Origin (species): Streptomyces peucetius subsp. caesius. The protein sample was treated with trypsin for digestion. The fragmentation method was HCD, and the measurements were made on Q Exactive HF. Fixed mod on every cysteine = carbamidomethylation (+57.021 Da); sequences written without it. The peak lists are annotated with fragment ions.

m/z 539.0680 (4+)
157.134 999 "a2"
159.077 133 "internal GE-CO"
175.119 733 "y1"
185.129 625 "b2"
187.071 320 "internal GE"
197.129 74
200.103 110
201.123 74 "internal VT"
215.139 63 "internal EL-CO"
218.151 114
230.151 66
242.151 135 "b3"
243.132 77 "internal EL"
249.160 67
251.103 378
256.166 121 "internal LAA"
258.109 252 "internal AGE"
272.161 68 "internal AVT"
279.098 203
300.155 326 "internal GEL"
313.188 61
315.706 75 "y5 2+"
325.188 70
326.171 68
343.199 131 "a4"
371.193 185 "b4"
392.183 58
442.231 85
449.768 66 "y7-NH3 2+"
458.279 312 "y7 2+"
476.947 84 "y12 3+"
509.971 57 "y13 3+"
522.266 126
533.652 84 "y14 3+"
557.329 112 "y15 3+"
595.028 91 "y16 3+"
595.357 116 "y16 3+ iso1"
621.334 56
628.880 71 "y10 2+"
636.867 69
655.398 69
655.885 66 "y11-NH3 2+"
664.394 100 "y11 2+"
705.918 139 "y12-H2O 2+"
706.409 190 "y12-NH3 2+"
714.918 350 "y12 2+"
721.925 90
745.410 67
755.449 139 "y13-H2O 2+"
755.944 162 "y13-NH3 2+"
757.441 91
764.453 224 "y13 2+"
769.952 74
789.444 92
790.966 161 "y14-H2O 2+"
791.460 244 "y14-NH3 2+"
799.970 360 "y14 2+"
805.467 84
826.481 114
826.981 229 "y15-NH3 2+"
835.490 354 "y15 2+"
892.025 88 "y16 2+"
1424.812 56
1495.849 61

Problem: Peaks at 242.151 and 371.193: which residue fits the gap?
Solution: The interval measures 129.042 and matches glutamate (E), residue mass 129.043.

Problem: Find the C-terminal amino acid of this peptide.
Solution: R, arginine.

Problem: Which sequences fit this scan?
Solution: LAGELAAVTALLDREVSLRR [0.99]

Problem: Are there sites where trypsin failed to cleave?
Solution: 2, C-terminal to R14 and R19.

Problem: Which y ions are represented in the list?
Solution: y1, y5, y7, y10, y11, y12, y13, y14, y15 and y16.

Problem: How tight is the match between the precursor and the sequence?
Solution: We calculate m/z 539.0655, so the error is +4.7 ppm.

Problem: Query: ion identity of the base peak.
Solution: That peak, m/z 157.134, is a2: the first 2 residues (LA), charge 1+, minus CO.